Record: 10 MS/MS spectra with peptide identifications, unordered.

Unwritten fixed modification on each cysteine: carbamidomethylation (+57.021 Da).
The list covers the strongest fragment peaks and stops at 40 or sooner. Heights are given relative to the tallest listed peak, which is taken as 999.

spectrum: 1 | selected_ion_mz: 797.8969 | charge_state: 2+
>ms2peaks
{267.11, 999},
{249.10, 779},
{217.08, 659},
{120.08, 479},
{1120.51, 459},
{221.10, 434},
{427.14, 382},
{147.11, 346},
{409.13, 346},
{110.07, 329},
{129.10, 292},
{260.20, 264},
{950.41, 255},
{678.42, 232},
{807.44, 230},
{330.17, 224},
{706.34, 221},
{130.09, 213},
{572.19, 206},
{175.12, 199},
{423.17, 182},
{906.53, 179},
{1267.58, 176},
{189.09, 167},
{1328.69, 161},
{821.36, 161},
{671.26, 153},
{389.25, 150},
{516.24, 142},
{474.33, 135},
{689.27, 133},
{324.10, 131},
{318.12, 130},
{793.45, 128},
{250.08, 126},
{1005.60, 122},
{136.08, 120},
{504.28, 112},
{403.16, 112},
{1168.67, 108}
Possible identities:
  EHCYVIDGFTLLK [99%]
Intensity explained: 62%
Precursor neutral mass: 1593.779 Da
Peak labels: [(110.07, "imm(H)"), (120.08, "imm(F)"), (129.10, "y1-H2O"), (130.09, "y1-NH3"), (136.08, "imm(Y)"), (147.11, "y1"), (249.10, "b2-H2O"), (260.20, "y2"), (267.11, "b2"), (324.10, "int CY"), (409.13, "b3-H2O"), (423.17, "int CYV"), (427.14, "b3"), (474.33, "y4"), (572.19, "b4-H2O"), (671.26, "b5-H2O"), (678.42, "y6"), (689.27, "b5"), (793.45, "y7"), (906.53, "y8"), (1005.60, "y9"), (1168.67, "y10"), (1328.69, "y11")]

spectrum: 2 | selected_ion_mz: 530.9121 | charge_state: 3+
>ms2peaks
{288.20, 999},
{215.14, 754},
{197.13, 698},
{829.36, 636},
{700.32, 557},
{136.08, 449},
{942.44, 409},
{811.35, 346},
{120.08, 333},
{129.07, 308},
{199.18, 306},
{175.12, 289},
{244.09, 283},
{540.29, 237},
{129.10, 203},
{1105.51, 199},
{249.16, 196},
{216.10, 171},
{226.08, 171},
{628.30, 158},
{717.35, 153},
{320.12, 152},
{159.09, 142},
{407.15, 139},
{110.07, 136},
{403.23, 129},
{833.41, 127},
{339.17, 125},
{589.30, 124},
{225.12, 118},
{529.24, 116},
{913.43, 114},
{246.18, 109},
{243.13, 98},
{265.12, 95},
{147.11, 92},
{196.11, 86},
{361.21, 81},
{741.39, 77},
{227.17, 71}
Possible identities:
  EINEYIECHDIR [99%]
Intensity explained: 63%
Precursor neutral mass: 1589.714 Da
Peak labels: [(110.07, "imm(H)"), (136.08, "imm(Y)"), (175.12, "y1"), (215.14, "a2"), (216.10, "int NE-CO"), (225.12, "b2-H2O"), (226.08, "int NE-H2O"), (243.13, "b2"), (244.09, "int NE"), (288.20, "y2"), (339.17, "b3-H2O"), (403.23, "y3"), (407.15, "int NEY"), (540.29, "y4"), (700.32, "y5"), (811.35, "y6-H2O"), (829.36, "y6"), (942.44, "y7"), (1105.51, "y8")]

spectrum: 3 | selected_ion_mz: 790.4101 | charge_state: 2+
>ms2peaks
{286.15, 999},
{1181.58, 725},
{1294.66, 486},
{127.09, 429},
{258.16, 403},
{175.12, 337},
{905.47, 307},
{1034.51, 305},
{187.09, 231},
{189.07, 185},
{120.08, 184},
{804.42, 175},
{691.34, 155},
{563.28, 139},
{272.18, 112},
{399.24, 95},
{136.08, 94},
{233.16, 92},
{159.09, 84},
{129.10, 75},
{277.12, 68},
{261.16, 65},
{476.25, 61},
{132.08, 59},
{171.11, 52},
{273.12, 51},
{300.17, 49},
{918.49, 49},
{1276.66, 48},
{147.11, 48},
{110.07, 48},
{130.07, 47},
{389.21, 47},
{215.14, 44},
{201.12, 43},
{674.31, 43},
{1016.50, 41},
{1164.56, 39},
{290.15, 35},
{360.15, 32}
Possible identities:
  VWIFETLQSSVDR [99%]
Intensity explained: 79%
Precursor neutral mass: 1578.806 Da
Peak labels: [(120.08, "imm(F)"), (159.09, "imm(W)"), (175.12, "y1"), (215.14, "int TL"), (233.16, "int IF-CO"), (258.16, "a2"), (261.16, "int IF"), (272.18, "int WI-CO"), (273.12, "y2-NH3"), (277.12, "int FE"), (286.15, "b2"), (290.15, "y2"), (300.17, "int WI"), (389.21, "y3"), (399.24, "b3"), (476.25, "y4"), (563.28, "y5"), (674.31, "y6-NH3"), (691.34, "y6"), (804.42, "y7"), (905.47, "y8"), (1016.50, "y9-H2O"), (1034.51, "y9"), (1164.56, "y10-NH3"), (1181.58, "y10"), (1276.66, "y11-H2O"), (1294.66, "y11")]

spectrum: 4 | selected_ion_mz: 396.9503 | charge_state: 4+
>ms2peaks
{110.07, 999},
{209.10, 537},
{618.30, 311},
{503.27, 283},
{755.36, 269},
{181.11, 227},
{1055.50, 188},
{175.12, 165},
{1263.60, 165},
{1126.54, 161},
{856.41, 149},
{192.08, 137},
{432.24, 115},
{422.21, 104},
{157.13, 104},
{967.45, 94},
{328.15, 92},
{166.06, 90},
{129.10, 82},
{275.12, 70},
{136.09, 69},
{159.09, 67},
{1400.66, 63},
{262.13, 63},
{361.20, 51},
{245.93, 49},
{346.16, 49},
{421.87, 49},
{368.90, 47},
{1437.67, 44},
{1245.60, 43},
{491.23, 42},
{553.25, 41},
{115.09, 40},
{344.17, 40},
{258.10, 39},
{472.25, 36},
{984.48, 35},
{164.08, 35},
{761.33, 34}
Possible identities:
  LAHHAAQTHDAAWR [99%]
Intensity explained: 80%
Precursor neutral mass: 1583.772 Da
Peak labels: [(110.07, "imm(H)"), (157.13, "a2"), (159.09, "imm(W)"), (175.12, "y1"), (181.11, "int AH-CO"), (209.10, "int AH"), (275.12, "int HH"), (344.17, "y2-NH3"), (346.16, "int AHH"), (361.20, "y2"), (421.87, "y11+++"), (432.24, "y3"), (491.23, "y13+++"), (503.27, "y4"), (618.30, "y5"), (755.36, "y6"), (856.41, "y7"), (967.45, "y8-NH3"), (1055.50, "y9"), (1126.54, "y10"), (1245.60, "y11-H2O"), (1263.60, "y11"), (1400.66, "y12")]

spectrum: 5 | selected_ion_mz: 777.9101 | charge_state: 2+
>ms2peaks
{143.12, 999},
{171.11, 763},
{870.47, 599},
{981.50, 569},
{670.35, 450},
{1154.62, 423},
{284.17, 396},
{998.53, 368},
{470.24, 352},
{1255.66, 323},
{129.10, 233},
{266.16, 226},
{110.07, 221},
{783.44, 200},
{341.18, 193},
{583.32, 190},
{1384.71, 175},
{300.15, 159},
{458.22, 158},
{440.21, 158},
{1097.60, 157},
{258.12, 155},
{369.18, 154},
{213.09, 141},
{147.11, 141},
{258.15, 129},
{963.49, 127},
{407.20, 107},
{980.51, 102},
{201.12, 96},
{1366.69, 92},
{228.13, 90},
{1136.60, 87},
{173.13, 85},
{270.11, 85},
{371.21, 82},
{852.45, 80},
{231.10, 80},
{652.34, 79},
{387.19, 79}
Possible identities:
  AVETGVQSLSLGEHK [99%]
Intensity explained: 89%
Precursor neutral mass: 1553.806 Da
Peak labels: [(110.07, "imm(H)"), (129.10, "y1-H2O"), (143.12, "a2"), (147.11, "y1"), (171.11, "b2"), (173.13, "int SL-CO"), (201.12, "int SL"), (213.09, "int ET-H2O"), (228.13, "int VQ"), (231.10, "int ET"), (258.15, "int TGV"), (266.16, "y2-H2O"), (284.17, "y2"), (300.15, "b3"), (387.19, "int VETG"), (440.21, "b5-H2O"), (458.22, "b5"), (470.24, "y4"), (583.32, "y5"), (652.34, "y6-H2O"), (670.35, "y6"), (783.44, "y7"), (870.47, "y8"), (980.51, "y9-H2O"), (981.50, "y9-NH3"), (998.53, "y9"), (1097.60, "y10"), (1136.60, "y11-H2O"), (1154.62, "y11"), (1255.66, "y12"), (1366.69, "y13-H2O"), (1384.71, "y13")]

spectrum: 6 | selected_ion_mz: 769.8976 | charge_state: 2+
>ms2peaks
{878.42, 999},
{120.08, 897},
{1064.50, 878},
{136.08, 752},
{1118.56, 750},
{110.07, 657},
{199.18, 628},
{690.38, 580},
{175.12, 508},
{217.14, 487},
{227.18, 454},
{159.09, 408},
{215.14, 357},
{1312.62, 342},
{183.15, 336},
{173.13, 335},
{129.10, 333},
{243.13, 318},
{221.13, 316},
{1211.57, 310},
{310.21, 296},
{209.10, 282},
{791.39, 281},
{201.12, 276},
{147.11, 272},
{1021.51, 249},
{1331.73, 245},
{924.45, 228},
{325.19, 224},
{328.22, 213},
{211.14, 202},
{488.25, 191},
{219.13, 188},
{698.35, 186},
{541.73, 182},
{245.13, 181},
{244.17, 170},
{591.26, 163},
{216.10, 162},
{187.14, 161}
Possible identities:
  LLTFWSTGEETVR [99%]
Intensity explained: 49%
Precursor neutral mass: 1537.781 Da
Peak labels: [(120.08, "imm(F)"), (159.09, "imm(W)"), (173.13, "int TV-CO"), (175.12, "y1"), (187.14, "int LT-CO"), (199.18, "a2"), (201.12, "int TV"), (215.14, "int LT"), (227.18, "b2"), (310.21, "b3-H2O"), (328.22, "b3"), (791.39, "y7"), (878.42, "y8"), (1064.50, "y9"), (1211.57, "y10"), (1312.62, "y11")]

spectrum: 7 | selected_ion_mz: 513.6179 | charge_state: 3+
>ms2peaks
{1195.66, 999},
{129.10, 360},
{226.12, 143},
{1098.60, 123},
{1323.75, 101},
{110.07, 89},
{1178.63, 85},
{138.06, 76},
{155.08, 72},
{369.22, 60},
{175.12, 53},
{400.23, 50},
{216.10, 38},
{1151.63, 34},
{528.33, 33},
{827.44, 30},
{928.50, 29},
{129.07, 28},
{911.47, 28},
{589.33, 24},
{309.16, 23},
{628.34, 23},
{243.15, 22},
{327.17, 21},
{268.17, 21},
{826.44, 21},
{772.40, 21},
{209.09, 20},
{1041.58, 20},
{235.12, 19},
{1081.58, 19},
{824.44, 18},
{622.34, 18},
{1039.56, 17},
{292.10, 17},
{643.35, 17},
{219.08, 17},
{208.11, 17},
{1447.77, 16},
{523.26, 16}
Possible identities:
  TNKPGLSTTNRPPR [99%]
Intensity explained: 62%
Precursor neutral mass: 1537.832 Da
Peak labels: [(155.08, "int PG"), (175.12, "y1"), (216.10, "b2"), (243.15, "int NK"), (268.17, "int PGL"), (327.17, "b3-NH3"), (369.22, "y3"), (589.33, "y11-H2O++"), (622.34, "y5-NH3"), (824.44, "y7-NH3"), (911.47, "y8-NH3"), (928.50, "y8"), (1041.58, "y9"), (1081.58, "y10-NH3"), (1098.60, "y10"), (1178.63, "y11-NH3"), (1195.66, "y11"), (1323.75, "y12")]

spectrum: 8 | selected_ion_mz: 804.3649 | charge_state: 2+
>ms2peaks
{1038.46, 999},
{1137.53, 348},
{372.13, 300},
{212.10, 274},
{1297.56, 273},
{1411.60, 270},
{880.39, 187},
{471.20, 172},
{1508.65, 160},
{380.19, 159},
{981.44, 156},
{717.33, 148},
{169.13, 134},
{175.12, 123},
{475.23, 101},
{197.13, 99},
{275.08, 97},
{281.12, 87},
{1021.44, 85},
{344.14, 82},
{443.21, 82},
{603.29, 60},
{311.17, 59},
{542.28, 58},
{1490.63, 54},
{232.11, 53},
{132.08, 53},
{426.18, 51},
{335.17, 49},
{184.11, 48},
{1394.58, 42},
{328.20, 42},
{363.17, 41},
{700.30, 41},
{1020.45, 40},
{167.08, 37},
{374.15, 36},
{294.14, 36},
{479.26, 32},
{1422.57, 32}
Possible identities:
  VPNCVGTYNQGNER [99%]
Intensity explained: 85%
Precursor neutral mass: 1606.715 Da
Peak labels: [(169.13, "a2"), (175.12, "y1"), (184.11, "int PN-CO"), (197.13, "b2"), (212.10, "int PN"), (275.08, "int NC"), (294.14, "b3-NH3"), (311.17, "b3"), (372.13, "int PNC"), (374.15, "int NCV"), (443.21, "a4"), (471.20, "b4"), (475.23, "y4"), (603.29, "y5"), (700.30, "y6-NH3"), (717.33, "y6"), (880.39, "y7"), (981.44, "y8"), (1020.45, "y9-H2O"), (1021.44, "y9-NH3"), (1038.46, "y9"), (1137.53, "y10"), (1297.56, "y11"), (1394.58, "y12-NH3"), (1411.60, "y12"), (1490.63, "y13-H2O"), (1508.65, "y13")]

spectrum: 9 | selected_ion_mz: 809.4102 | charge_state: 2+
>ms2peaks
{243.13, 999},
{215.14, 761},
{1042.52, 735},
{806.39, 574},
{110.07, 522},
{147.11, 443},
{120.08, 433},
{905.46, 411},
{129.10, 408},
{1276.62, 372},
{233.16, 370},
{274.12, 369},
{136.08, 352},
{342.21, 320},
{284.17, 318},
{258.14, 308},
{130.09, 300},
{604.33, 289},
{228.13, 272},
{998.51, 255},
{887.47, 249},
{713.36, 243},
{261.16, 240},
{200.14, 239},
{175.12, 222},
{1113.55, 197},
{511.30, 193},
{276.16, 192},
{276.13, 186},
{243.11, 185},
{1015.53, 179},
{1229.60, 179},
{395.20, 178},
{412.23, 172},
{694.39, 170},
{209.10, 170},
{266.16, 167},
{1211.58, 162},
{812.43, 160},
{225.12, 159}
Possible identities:
  ELVYAHVSDSQLEK [99%]
Intensity explained: 63%
Precursor neutral mass: 1616.806 Da
Peak labels: [(110.07, "imm(H)"), (129.10, "y1-H2O"), (130.09, "y1-NH3"), (136.08, "imm(Y)"), (147.11, "y1"), (209.10, "int AH"), (215.14, "a2"), (225.12, "b2-H2O"), (243.13, "b2"), (258.14, "y2-H2O"), (276.16, "y2"), (395.20, "int AHVS"), (604.33, "y5"), (713.36, "b6"), (806.39, "y7"), (812.43, "b7"), (905.46, "y8"), (1042.52, "y9"), (1113.55, "y10"), (1211.58, "b11-H2O"), (1276.62, "y11")]

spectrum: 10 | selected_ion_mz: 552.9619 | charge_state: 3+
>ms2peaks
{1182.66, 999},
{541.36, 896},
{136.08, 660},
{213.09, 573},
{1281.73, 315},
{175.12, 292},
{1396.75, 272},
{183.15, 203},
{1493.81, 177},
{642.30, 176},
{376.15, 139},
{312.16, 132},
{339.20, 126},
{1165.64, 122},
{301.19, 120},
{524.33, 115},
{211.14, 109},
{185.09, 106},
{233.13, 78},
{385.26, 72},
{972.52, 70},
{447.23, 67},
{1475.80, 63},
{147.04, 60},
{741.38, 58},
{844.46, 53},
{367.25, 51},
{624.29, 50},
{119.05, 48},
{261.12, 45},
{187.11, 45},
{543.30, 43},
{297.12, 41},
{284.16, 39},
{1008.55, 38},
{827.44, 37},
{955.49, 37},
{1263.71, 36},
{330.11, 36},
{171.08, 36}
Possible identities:
  YPDVPLQSTDPLRR [99%]
Intensity explained: 86%
Precursor neutral mass: 1655.864 Da
Peak labels: [(136.08, "imm(Y)"), (175.12, "y1"), (183.15, "int PL-CO"), (185.09, "int PD-CO"), (211.14, "int PL"), (213.09, "int PD"), (233.13, "a2"), (261.12, "b2"), (312.16, "int PDV"), (339.20, "int PLQ"), (367.25, "int PLR"), (376.15, "b3"), (524.33, "y4-NH3"), (541.36, "y4"), (827.44, "y7-NH3"), (844.46, "y7"), (955.49, "y8-NH3"), (972.52, "y8"), (1165.64, "y10-NH3"), (1182.66, "y10"), (1263.71, "y11-H2O"), (1281.73, "y11"), (1396.75, "y12"), (1475.80, "y13-H2O"), (1493.81, "y13")]

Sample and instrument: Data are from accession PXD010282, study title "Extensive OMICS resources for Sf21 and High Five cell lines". The study's record names Spodoptera frugiperda and Trichoplusia ni. Protease: trypsin. Fragment m/z values are singly charged equivalents where a charge could be assigned, and as recorded otherwise.